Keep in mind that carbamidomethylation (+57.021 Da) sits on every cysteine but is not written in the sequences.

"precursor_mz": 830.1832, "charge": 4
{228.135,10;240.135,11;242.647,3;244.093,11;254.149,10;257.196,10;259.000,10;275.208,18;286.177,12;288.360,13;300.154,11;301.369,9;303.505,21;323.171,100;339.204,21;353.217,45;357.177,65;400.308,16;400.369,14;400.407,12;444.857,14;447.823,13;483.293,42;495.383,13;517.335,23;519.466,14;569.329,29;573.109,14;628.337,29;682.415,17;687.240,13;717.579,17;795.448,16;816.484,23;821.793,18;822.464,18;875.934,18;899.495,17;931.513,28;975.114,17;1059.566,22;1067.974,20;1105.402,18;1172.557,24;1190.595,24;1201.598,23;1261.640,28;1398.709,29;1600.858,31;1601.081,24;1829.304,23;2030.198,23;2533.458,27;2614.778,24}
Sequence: IVLQDISAPPQLSWNSGLHAMQDALDLEKK [probable]
PTMs: none | Calculated mass: 3316.7126 Da | Matched intensity: 40% | Protein: Ferritin-1 heavy chain (SCM-1, P25319) | Measured neutral mass: 3316.704 Da
Explained peaks:
{228.135,10 (unknown);240.135,11 (unknown);242.647,3 (unknown);244.093,11 (unknown);254.149,10 (unknown);257.196,10 (y2-H2O);259.000,10 (unknown);275.208,18 (y2);286.177,12 (unknown);288.360,13 (unknown);300.154,11 (DAL internal);301.369,9 (unknown);303.505,21 (unknown);323.171,100 (PPQ internal);339.204,21 (PQL internal);353.217,45 (unknown);357.177,65 (LQD internal);400.308,16 (unknown);400.369,14 (unknown);400.407,12 (unknown);444.857,14 (unknown);447.823,13 (unknown);483.293,42 (unknown);495.383,13 (unknown);517.335,23 (y4);519.466,14 (unknown);569.329,29 (b5);573.109,14 (unknown);628.337,29 (unknown);682.415,17 (b6);687.240,13 (unknown);717.579,17 (unknown);795.448,16 (unknown);816.484,23 (y7);821.793,18 (unknown);822.464,18 (b8-H2O);875.934,18 (unknown);899.495,17 (unknown);931.513,28 (y8);975.114,17 (unknown);1059.566,22 (y9);1067.974,20 (unknown);1105.402,18 (unknown);1172.557,24 (unknown);1190.595,24 (y10);1201.598,23 (unknown);1261.640,28 (y11);1398.709,29 (y12);1600.858,31 (unknown);1601.081,24 (unknown);1829.304,23 (unknown);2030.198,23 (unknown);2533.458,27 (unknown);2614.778,24 (unknown)}

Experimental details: In terms of species, the sample is from Schistosoma mansoni. Experimental condition: material: esophageal fragment; time: adult, 45 days after mouse infection. The proteins underwent trypsin digestion.